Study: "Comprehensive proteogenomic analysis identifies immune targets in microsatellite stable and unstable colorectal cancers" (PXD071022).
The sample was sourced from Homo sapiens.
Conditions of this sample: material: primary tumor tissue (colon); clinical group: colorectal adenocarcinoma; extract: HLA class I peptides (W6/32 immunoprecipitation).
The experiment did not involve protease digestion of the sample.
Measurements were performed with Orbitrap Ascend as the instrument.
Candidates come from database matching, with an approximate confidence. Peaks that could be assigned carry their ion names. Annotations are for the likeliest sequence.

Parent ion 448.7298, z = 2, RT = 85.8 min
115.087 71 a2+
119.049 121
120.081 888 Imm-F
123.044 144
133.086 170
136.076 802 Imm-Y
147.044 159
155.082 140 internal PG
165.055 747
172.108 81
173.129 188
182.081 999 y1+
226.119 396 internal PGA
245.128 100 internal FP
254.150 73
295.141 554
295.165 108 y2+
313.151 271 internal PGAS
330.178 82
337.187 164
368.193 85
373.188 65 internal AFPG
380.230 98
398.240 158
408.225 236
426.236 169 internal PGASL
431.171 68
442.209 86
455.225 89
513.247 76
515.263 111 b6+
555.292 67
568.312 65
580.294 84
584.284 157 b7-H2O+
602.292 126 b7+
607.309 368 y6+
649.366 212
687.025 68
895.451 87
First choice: AAFPGASLY 99%
Modified residues: none; Formula: C43H61N9O12; Monoisotopic mass: 895.4440 Da; Precursor error: +1.2 ppm; Matched intensity: 55%; Bond coverage: 4 of 8; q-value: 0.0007; Protein match: DAZ-associated protein 2 (DAZAP2, Q15038); Residues: 63-71; Organism: Homo sapiens; Precursor neutral mass: 895.445 Da